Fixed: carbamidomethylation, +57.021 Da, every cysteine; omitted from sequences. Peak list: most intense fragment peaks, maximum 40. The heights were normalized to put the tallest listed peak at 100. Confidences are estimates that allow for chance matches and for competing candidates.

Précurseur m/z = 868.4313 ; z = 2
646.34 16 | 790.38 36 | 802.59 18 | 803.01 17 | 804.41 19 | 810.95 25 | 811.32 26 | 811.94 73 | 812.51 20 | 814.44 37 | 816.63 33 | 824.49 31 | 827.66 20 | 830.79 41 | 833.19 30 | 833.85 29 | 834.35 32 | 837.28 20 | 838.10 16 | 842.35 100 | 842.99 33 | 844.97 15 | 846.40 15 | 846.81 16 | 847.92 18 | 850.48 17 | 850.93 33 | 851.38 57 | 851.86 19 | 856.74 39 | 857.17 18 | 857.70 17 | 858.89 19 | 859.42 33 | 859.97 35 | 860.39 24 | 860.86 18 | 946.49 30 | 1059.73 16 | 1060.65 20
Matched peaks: 646.34 y6; 946.49 y9 +AND; 1059.73 y10 +L; 790.38 b7; 859.42 parent-H2O^2+
Possible peptides:
1. NSMSEKLANDIDTAVK (90%)
Modifications: none
Chemical formula: C71H122N20O28S
Precursor error: +1.3 ppm
Explained intensity: 12%
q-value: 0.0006
Measured neutral mass: 1734.848 Da

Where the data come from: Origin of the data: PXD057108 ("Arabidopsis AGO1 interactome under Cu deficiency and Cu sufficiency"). The analysed material came from Arabidopsis thaliana. Experimental condition: strain: Col-0; material: seedlings; time: 12 days growth; extract: Strep-Tactin affinity purification of TST-AGO1 complexes. Digested with trypsin. Spectra were acquired by CID fragmentation; the instrument was Orbitrap Fusion. The fragment scans are low resolution (about ±0.5 m/z).